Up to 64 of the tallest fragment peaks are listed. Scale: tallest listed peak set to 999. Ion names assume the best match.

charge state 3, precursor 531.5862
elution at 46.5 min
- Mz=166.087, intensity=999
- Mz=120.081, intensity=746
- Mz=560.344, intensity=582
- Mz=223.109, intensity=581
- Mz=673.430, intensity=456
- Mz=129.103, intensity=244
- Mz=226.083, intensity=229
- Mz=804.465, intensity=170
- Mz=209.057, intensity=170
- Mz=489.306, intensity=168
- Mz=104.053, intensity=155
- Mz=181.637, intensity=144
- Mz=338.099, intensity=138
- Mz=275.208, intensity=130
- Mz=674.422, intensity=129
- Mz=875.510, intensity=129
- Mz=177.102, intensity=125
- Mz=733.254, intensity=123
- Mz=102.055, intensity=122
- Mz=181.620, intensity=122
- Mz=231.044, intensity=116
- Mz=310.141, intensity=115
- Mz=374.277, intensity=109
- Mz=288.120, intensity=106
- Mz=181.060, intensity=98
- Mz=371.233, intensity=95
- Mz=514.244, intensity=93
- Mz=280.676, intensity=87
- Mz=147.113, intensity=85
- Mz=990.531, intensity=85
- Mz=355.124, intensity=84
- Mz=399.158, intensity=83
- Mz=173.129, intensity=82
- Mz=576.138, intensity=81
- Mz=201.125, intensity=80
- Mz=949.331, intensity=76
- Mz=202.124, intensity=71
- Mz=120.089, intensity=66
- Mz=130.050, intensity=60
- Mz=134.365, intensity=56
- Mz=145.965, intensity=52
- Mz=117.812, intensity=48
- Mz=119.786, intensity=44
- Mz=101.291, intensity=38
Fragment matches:
- y1 +K, 147.113
- y2 +K, 275.208
- y3 +V, 374.277
- y4 +D, 489.306
- y5 +A, 560.344
- y5++, 280.676
- y6 +L, 673.430
- y7 +M, 804.465
- y8 +A, 875.510
- y9 +D, 990.531
- y1-H2O, 129.103
- b2-H2O, 226.083
- b3-H2O, 355.124
- a1, 102.055
- int(TDA), 288.120
- imm(M), 104.053
Top candidate: ENEETDAMLADVKK [99%]
PTMs: none | Chemical formula: C65H109N17O27S | Bonds covered: 9 of 13 | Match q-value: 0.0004 | Observed mass: 1591.737 Da | Cleavage: one end was not made by the enzyme

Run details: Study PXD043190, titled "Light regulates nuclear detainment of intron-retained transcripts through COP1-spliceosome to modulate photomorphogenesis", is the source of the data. This sample is of Arabidopsis thaliana origin. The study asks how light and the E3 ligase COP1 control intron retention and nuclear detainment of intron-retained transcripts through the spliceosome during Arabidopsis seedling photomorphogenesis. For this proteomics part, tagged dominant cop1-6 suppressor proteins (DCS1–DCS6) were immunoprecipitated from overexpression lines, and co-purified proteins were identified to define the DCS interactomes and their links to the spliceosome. Digest: trypsin. The measurements used Orbitrap Fusion as the mass spectrometer and HCD for fragmentation.